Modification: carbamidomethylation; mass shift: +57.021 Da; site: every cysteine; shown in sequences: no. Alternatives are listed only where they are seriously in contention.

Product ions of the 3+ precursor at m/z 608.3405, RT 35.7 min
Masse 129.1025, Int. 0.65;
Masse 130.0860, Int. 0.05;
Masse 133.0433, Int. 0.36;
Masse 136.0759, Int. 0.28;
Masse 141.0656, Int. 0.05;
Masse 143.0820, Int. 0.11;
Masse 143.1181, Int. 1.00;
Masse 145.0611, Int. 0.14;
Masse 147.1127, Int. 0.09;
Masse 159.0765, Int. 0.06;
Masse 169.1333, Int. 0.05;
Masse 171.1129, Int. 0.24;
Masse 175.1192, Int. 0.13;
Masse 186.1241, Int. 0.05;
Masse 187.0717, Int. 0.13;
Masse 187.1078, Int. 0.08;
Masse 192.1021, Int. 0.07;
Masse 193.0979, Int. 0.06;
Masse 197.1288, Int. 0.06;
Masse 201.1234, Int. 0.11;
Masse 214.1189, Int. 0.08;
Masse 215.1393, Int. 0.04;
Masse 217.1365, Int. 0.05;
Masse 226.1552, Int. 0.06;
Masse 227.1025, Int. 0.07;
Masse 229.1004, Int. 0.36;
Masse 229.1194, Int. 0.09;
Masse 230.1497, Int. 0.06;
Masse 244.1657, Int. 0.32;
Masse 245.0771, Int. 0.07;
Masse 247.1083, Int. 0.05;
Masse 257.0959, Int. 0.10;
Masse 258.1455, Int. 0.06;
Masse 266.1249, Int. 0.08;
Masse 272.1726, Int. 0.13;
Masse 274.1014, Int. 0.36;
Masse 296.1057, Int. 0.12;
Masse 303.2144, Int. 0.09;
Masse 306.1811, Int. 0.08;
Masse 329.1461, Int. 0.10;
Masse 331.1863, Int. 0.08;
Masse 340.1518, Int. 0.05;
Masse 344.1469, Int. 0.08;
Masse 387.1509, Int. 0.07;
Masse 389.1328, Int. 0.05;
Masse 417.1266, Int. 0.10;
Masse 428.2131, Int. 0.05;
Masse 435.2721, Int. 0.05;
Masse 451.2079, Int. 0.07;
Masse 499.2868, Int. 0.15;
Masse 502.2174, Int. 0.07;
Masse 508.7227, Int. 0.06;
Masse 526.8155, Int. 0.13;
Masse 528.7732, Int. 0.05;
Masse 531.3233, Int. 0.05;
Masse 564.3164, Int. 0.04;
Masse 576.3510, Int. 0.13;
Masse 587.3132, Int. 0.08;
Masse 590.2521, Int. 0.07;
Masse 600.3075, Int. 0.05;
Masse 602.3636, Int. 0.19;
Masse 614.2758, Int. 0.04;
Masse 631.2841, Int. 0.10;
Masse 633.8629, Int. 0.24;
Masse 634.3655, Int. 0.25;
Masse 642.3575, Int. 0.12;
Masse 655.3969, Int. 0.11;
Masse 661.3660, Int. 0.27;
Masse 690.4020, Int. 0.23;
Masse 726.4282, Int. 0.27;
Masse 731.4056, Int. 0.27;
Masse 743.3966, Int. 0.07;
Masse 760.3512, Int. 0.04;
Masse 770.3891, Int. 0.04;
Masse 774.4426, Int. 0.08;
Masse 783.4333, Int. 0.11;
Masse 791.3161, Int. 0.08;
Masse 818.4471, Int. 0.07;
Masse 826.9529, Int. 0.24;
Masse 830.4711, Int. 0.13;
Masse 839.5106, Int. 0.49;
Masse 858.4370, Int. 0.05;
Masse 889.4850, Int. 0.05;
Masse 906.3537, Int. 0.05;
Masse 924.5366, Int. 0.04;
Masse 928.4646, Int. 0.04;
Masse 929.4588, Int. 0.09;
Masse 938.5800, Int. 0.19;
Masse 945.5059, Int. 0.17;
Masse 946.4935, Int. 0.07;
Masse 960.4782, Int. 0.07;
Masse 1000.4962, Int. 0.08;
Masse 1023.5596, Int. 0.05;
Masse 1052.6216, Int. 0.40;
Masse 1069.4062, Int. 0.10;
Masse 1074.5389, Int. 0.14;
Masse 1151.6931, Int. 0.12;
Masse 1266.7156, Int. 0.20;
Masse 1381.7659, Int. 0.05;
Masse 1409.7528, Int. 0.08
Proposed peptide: GISGEIDVNVIARPSAPK (99%)
Error: +2.6 ppm
Intensity explained: 49%
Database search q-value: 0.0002
Assigned peaks:
147.1127 y1
244.1657 y2
499.2868 y5
655.3969 y6
726.4282 y7
839.5106 y8
938.5800 y9
1052.6216 y10
526.8155 y10(2+)
1151.6931 y11
576.3510 y11(2+)
1266.7156 y12
633.8629 y12(2+)
690.4020 y13(2+)
783.4333 y15(2+)
826.9529 y16(2+)
171.1129 b2
258.1455 b3
129.1025 y1-H2O
130.0860 y1-NH3
226.1552 y2-H2O
818.4471 y16-NH3(2+)
143.1181 a2
230.1497 a3
274.1014 int(SGE)
329.1461 int(DVN)
428.2131 int(DVNV)
634.3655 y12(2+)+i

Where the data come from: Taxonomy: Sus scrofa domesticus. Conditions of this sample: material: decellularized heart extracellular matrix hydrogel. Protease: trypsin. For these measurements the instrument was Q Exactive HF and fragmentation was done by HCD.